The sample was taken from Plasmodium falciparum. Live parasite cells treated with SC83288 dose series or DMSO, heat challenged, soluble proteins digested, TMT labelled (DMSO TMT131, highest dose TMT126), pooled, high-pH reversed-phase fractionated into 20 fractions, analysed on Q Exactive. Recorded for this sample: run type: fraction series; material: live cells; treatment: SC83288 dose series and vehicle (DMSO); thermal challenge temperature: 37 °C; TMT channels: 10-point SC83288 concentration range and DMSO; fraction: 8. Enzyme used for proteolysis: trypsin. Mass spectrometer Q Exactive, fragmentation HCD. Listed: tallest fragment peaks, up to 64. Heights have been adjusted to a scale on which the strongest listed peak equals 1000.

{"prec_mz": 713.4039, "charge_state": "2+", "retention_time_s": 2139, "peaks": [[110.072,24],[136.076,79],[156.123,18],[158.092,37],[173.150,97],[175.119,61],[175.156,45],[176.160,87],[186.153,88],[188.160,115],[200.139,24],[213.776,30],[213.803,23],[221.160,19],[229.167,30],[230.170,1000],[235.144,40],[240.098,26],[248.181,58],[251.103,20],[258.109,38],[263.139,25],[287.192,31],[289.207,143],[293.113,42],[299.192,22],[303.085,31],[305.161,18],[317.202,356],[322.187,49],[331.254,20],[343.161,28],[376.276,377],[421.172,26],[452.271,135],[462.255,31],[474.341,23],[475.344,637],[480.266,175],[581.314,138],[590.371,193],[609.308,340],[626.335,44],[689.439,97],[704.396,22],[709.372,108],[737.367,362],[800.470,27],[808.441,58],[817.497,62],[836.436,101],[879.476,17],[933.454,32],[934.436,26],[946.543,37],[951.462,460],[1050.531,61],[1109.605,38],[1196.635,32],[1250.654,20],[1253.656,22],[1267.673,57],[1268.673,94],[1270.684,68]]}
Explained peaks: y1 at 376.28 | y2 at 475.34 | y3 at 590.37 | y4 at 689.44 | y5 at 817.50 | y6 at 946.54 | y7 at 1109.61 | b1 at 317.20 | b2 at 480.27 | b3 at 609.31 | b4 at 737.37 | b5 at 836.44 | b6 at 951.46 | b7 at 1050.53 | y5-NH3 at 800.47 | b2-H2O at 462.26 | b6-H2O at 933.45 | b6-NH3 at 934.44 | a1 at 289.21 | a2 at 452.27 | a3 at 581.31 | a4 at 709.37 | a5 at 808.44 | p-H2O^2 at 704.40 | internal EQ-H2O at 240.10 | internal EQ at 258.11 | internal YE at 293.11 | internal QVD at 343.16 | internal YEQ at 421.17 | imm(Y) at 136.08 | whole tag at 230.17
Peptide call: (tmt)-SYEQVDVK(tmt), probability 0.99
PTMs: a TMT 6/10/11-plex tag on the N-terminus and a TMT 6/10/11-plex tag on K8 | Chemical formula: C58[13C]8H106N12[15N]2O20 | Mass error: +1.1 ppm | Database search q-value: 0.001 | Protein match: non-specific serine/threonine protein kinase (PF3D7_0805700, C0H4R8) | Location: 476-483 | Residues whose order the peaks leave open: none